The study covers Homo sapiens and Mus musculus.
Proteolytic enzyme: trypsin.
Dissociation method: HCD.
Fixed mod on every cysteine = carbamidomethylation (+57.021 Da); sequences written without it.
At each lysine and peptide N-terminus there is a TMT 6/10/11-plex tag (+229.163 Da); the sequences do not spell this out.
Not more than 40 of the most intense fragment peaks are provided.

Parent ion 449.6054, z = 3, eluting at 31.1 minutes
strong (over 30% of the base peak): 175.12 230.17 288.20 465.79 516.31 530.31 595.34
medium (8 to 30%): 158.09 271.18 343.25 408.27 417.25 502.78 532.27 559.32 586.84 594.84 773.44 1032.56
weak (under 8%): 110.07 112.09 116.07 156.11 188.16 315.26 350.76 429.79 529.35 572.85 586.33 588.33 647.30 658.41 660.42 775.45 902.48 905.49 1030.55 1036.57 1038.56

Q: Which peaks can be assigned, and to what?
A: [(175.12, "y1"), (288.20, "y2"), (417.25, "y3"), (532.27, "y4"), (647.30, "y5"), (502.78, "y6++"), (343.25, "b1"), (350.76, "b2++"), (408.27, "b3++"), (465.79, "b4++"), (530.31, "b5++"), (158.09, "y1-NH3"), (271.18, "y2-NH3"), (315.26, "a1"), (112.09, "imm(R-NH3)"), (230.17, "intact tag")]

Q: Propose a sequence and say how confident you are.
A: {"IKDDEIR": "very high, 98%"}

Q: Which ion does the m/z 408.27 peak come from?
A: m/z 408.27 is labelled b3++, which refers to the first 3 residues (IKD), charge 2+.